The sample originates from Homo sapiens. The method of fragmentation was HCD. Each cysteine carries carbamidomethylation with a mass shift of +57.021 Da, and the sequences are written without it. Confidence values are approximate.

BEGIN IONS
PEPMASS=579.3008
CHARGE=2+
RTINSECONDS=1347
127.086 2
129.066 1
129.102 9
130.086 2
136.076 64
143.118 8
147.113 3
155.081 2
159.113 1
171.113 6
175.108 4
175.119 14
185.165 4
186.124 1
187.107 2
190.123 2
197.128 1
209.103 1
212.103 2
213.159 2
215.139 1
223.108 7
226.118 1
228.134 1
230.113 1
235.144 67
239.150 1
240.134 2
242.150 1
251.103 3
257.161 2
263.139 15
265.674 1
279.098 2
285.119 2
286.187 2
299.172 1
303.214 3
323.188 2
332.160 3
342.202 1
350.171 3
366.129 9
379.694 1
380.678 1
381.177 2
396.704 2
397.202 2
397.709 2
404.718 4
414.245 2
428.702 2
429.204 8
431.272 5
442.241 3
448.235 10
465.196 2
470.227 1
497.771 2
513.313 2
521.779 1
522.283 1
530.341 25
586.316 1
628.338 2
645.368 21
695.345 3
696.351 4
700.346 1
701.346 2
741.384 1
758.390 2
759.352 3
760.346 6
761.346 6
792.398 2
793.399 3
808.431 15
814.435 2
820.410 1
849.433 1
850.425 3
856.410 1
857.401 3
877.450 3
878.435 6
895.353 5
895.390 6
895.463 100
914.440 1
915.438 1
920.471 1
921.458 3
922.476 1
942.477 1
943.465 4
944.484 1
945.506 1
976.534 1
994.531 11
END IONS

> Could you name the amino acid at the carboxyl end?
Arginine [R].

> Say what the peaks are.
- 895.463: y7
- 235.144: a2
- 136.076: immonium Y
- 530.341: y4
- 645.368: y5
- 263.139: b2
- 808.431: y6
- 175.119: y1
- 994.531: y8
- 448.235: y7(2+)
- 366.129: SYD internal
- 223.108: SY-CO internal
- 878.435: y7-NH3
- 431.272: y3
- 404.718: y6(2+)
- 332.160: b3-H2O
- 303.214: y2
- 350.171: b3
- 251.103: SY internal
- 877.450: y7-H2O
- 465.196: VSYD internal
- 286.187: y2-NH3
- 513.313: y4-NH3
- 414.245: y3-NH3
- 187.107: VS internal
- 628.338: y5-NH3
- 279.098: YD internal
- 257.161: y4-NH3(2+)
- 323.188: y5(2+)
- 497.771: y8(2+)
- 228.134: VQ internal
- 265.674: y4(2+)
- 159.113: VS-CO internal

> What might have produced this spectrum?
YVSYDVQKR [0.99]

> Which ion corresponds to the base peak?
You are looking at y7 at m/z 895.463, which corresponds to the last 7 residues (SYDVQKR), charge 1+.

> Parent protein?
Transmembrane protein 106B (TMEM106B, Q9NUM4), residues 132 to 140.

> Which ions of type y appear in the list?
y1, y2, y3, y4, y5, y6, y7 and y8.